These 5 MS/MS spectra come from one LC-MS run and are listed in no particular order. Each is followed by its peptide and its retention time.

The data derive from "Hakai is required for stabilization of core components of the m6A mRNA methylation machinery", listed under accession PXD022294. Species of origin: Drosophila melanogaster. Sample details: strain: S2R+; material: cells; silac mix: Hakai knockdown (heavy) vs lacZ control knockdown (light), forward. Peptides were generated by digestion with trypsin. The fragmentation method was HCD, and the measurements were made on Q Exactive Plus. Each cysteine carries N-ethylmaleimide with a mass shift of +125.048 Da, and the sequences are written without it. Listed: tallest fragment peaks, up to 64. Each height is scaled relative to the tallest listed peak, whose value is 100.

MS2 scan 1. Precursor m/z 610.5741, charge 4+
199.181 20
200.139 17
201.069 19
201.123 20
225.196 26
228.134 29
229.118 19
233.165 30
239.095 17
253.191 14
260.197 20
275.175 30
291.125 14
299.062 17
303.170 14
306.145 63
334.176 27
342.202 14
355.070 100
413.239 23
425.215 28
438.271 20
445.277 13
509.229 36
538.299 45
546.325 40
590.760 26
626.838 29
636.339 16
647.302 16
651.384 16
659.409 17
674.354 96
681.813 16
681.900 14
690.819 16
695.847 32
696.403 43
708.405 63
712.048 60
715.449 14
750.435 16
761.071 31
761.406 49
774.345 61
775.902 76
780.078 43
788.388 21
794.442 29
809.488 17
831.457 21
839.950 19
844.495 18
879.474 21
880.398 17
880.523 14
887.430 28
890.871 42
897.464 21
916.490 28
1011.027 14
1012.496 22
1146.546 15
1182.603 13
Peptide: TGFINLDKPSNPSSHEVVAWIK (99%)
Peaks accounted for: y2 (260.197), y6 (715.449), y7 (844.495), y11^2+ (626.838), y14^2+ (775.902), y15^2+ (839.950), y16^2+ (897.464), y17^3+ (636.339), y18^2+ (1011.027), y18^3+ (674.354), y19^3+ (712.048), y20^3+ (761.071), y21^3+ (780.078), b3 (306.145), y20^3+ iso1 (761.406)
Probable co-eluting peptide: RGHDDLADHYLSCGDLTNALK, charge 4, m/z 610.54; its peaks: y4 (445.277), y5 (546.325), y6 (659.409), y8 (831.457), y10 (1146.546)
RT (min): 107.0

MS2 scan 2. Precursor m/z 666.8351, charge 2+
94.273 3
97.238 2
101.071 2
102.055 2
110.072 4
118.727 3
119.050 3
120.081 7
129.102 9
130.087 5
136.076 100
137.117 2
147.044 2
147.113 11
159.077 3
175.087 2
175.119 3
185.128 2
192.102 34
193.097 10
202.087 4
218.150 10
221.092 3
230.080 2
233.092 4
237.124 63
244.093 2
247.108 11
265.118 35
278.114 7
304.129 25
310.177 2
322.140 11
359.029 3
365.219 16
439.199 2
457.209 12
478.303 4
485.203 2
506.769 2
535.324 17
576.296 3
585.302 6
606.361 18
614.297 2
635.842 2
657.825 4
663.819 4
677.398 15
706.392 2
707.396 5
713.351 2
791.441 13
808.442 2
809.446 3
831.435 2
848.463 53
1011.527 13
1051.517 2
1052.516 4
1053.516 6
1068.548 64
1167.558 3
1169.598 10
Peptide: YTGYGNAAGLFAK (99%)
Peaks accounted for: y1 (147.113), y2 (218.150), y3 (365.219), y4 (478.303), y5 (535.324), y6 (606.361), y7 (677.398), y8 (791.441), y9 (848.463), y10 (1011.527), y11 (1068.548), y12 (1169.598), y12^2+ (585.302), b2 (265.118), b3 (322.140), b4 (485.203), y1-H2O (129.102), y1-NH3 (130.087), y9-NH3 (831.435), y11-NH3 (1051.517), y12-H2O^2+ (576.296), b2-H2O (247.108), b3-H2O (304.129), a2 (237.124), a4 (457.209), precursor-H2O^2+ (657.825), TG internal (159.077), GY-CO internal (193.097), GY internal (221.092), GYG internal (278.114), imm(F) (120.081), imm(Y) (136.076)
RT (min): 83.9

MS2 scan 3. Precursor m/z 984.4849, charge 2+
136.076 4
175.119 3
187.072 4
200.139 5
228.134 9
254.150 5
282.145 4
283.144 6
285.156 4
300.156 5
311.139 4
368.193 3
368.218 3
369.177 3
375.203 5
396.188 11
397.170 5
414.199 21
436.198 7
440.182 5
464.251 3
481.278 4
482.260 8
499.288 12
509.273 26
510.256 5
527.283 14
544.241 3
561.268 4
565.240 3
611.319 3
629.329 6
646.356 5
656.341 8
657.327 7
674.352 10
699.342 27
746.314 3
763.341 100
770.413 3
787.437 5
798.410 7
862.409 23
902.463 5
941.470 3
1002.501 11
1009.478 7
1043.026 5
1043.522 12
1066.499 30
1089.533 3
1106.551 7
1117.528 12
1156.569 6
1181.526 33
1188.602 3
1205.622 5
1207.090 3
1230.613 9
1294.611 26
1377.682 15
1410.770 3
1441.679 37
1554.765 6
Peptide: EGINIFLDGFVPTENM[+15.9949]R (99%)
Peaks accounted for: y1 (175.119), y3 (436.198), y4 (565.240), y6 (763.341), y7 (862.409), y8 (1009.478), y9 (1066.499), y10 (1181.526), y11 (1294.611), y12 (1441.679), y13 (1554.765), b2 (187.072), b3 (300.156), b4 (414.199), b5 (527.283), b6 (674.352), b7 (787.437), b8 (902.463), b10 (1106.551), b11 (1205.622), y6-CH4SO (699.342), y6-NH3 (746.314), y7-CH4SO (798.410), y9-CH4SO (1002.501), y10-CH4SO (1117.528), y11-CH4SO (1230.613), y12-CH4SO (1377.682), b3-H2O (282.145), b4-H2O (396.188), b4-NH3 (397.170), b5-H2O (509.273), b5-NH3 (510.256), b6-H2O (656.341), b6-NH3 (657.327), b7-NH3 (770.413), b9-H2O (941.470), b10-NH3 (1089.533), b11-NH3 (1188.602), a5 (499.288), a6 (646.356), IN-CO internal (200.139), IN internal (228.134), GIN internal (285.156), NIF internal (375.203)
RT (min): 150.8

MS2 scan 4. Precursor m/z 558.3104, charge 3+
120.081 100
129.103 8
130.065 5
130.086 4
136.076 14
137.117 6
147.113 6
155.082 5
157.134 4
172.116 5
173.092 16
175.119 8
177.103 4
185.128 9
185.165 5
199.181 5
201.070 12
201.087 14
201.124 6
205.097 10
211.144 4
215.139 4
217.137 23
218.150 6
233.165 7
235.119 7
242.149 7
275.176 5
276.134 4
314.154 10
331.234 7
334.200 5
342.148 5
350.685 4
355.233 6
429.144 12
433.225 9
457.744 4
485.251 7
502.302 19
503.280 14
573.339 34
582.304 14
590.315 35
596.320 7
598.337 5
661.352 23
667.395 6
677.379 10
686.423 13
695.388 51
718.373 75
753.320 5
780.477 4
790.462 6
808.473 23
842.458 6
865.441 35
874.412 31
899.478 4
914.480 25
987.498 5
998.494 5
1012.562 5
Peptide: IPHTFVIFGASGDLAK (99%)
Peaks accounted for: y1 (147.113), y2 (218.150), y3 (331.234), y5 (503.280), y6 (590.315), y7 (661.352), y8 (718.373), y9 (865.441), y9^2+ (433.225), b2 (211.144), b5 (596.320), b6 (695.388), b7 (808.473), b9 (1012.562), y1-H2O (129.103), y1-NH3 (130.086), y2-NH3 (201.124), y8-H2O^2+ (350.685), b6-H2O (677.379), b7-H2O (790.462), a6 (667.395), a7 (780.477), LA-CO internal (157.134), FG-CO internal (177.103), LA internal (185.128), FG internal (205.097), PH internal (235.119), FGA internal (276.134), HTFV internal (485.251), PHTFV internal (582.304), imm(F) (120.081)
RT (min): 111.2

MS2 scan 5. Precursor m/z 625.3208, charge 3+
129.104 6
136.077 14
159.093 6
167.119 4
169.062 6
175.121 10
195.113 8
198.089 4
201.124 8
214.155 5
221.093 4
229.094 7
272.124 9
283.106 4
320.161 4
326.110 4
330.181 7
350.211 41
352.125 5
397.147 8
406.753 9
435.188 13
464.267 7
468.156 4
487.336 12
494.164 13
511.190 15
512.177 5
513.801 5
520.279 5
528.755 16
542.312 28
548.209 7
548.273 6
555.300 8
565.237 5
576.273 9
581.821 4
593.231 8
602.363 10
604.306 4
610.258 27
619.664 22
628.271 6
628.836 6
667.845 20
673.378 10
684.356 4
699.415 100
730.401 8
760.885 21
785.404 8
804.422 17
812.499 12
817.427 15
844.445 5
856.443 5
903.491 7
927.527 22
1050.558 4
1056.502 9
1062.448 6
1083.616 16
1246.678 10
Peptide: EGGGNNVYGVDIPDALKR (99%)
Peaks accounted for: y1 (175.121), y4 (487.336), y5 (602.363), y6 (699.415), y6^2+ (350.211), y7 (812.499), y7^2+ (406.753), y8 (927.527), y8^2+ (464.267), y9^2+ (513.801), y10 (1083.616), y10^2+ (542.312), y11 (1246.678), y12^2+ (673.378), y13^2+ (730.401), y16^2+ (844.445), b7 (628.271), b11 (1062.448), b2-H2O (169.062), b4-H2O (283.106), b5-H2O (397.147), b6-H2O (511.190), b6-NH3 (512.177), b7-H2O (610.258), YG internal (221.093), NN internal (229.094), GVD internal (272.124), VYG internal (320.161), YGVD internal (435.188), imm(Y) (136.077)
RT (min): 96.7